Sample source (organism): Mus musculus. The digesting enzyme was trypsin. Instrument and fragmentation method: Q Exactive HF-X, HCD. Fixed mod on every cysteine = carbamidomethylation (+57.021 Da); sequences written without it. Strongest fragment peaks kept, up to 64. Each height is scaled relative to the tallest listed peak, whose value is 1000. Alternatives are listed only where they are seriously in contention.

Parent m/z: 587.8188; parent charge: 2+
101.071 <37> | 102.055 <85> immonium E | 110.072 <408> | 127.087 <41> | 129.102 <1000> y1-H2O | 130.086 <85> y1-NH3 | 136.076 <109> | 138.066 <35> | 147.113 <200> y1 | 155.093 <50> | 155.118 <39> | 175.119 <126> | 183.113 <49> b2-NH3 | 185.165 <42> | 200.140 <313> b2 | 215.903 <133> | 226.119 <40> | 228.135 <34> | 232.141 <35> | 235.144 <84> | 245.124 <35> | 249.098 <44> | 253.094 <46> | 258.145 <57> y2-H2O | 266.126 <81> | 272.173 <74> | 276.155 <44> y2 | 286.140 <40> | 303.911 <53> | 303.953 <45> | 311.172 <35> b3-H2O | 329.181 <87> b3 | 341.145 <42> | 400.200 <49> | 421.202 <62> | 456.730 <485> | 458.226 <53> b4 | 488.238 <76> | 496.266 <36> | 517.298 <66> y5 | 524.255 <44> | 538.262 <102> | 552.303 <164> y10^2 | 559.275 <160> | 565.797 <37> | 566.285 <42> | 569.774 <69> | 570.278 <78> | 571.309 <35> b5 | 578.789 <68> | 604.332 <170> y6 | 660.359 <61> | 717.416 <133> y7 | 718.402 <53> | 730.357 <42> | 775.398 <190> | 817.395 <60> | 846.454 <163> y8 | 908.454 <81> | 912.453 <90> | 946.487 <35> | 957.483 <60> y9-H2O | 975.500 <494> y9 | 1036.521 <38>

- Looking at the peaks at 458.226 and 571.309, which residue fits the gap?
  The match is leucine or isoleucine (L/I): gap 113.083, residue mass 113.084.

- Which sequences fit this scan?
  AKEELSGALEK
Conf.: 99%